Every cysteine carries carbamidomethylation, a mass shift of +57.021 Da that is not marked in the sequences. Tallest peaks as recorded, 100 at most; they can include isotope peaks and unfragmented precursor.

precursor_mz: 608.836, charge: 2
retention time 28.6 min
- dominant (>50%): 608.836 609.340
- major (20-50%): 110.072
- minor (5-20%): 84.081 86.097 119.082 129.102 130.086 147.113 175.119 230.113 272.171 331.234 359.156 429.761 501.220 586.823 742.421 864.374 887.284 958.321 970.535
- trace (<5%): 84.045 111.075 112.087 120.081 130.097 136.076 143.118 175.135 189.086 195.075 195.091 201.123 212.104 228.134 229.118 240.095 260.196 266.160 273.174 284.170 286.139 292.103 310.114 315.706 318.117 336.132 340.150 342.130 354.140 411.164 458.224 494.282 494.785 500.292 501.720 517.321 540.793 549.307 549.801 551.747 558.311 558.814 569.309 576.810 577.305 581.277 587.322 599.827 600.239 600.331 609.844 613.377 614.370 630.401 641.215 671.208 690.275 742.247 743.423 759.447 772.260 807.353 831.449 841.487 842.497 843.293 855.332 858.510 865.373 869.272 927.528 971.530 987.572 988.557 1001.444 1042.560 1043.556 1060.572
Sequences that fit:
1. TQEVELSVRR [0.50]
2. TQEVEISVRR [0.50]
Neutral mass: 1215.657 Da
Peak labels (first sequence): 175.12 (y1), 517.32 (y4), 630.40 (y5), 315.71 (y5++), 759.45 (y6), 858.51 (y7), 429.76 (y7++), 494.28 (y8++), 558.31 (y9++), 230.11 (b2), 359.16 (b3), 458.22 (b4), 1042.56 (b9), 500.29 (y4-NH3), 613.38 (y5-NH3), 742.42 (y6-NH3), 841.49 (y7-NH3), 970.54 (y8-NH3), 549.31 (y9-H2O++), 549.80 (y9-NH3++), 212.10 (b2-H2O), 342.13 (b3-NH3), 599.83 (precursor-H2O++), 608.84 (precursor++), 84.05 (imm E-H2O), 86.10 (imm L/I), 112.09 (imm R-NH3), 494.79 (y8++ M+1), 558.81 (y9++ M+1), 600.33 (precursor-H2O++ M+1), 609.34 (precursor++ M+1), 609.84 (precursor++ M+2), 743.42 (y6-NH3 M+1), 842.50 (y7-NH3 M+1), 971.53 (y8-NH3 M+1), 1043.56 (b9 M+1)

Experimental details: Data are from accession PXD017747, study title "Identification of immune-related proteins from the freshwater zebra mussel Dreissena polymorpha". The sample derives from Dreissena polymorpha. Peptides were generated by digestion with trypsin. Instrument = Q Exactive HF.